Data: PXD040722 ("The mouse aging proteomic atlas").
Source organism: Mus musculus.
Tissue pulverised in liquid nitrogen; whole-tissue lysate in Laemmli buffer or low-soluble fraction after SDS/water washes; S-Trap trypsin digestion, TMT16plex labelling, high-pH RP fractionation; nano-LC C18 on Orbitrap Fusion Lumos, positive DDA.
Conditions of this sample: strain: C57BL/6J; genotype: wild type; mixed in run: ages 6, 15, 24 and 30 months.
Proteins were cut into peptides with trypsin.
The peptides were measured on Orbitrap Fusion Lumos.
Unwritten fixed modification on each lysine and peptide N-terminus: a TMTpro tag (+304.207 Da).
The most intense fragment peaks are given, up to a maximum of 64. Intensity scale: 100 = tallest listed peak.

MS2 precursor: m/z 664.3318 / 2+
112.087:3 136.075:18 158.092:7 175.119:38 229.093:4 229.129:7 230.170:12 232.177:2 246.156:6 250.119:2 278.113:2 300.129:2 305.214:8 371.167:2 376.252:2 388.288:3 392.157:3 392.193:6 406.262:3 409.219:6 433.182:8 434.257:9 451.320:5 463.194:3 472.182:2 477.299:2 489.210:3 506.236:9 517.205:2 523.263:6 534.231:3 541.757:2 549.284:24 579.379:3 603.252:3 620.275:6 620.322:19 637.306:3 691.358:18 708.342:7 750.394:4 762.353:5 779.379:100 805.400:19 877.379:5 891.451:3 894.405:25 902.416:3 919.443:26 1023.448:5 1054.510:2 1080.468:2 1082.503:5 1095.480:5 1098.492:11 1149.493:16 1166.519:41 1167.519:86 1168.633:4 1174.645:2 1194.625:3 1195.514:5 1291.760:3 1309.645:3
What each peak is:
- 175.12: y(1)+
- 246.16: y(2)+
- 409.22: y(3)+
- 523.26: y(4)+
- 637.31: y(5)+
- 708.34: y(6)+
- 779.38: y(7)+
- 894.41: y(8)+
- 434.26: b(1)+
- 549.28: b(2)+
- 620.32: b(3)+
- 691.36: b(4)+
- 805.40: b(5)+
- 919.44: b(6)+
- 1082.50: b(7)+
- 158.09: y(1)-NH3+
- 229.13: y(2)-NH3+
- 392.19: y(3)-NH3+
- 506.24: y(4)-NH3+
- 620.28: y(5)-NH3+
- 762.35: y(7)-NH3+
- 877.38: y(8)-NH3+
- 902.42: b(6)-NH3+
- 406.26: a(1)+
- 891.45: a(6)+
- 1054.51: a(7)+
- 229.09: internal NN
- 250.12: internal NY-CO
- 278.11: internal NY
- 300.13: internal ANN
- 371.17: internal AANN
- 392.16: internal NNY
- 463.19: internal ANNY
- 112.09: R-NH3 immonium
- 136.08: Y immonium
- 305.21: intact tag
Matches:
#1 EDAANNYAR [confident]
Modified residues: only the fixed ones; Formula: C49[13C]7H87N15[15N]2O20; Precursor mass error: +0.1 ppm; Share of listed intensity explained: 63%; Bond coverage: 8 of 8; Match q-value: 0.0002; Neutral mass: 1326.649 Da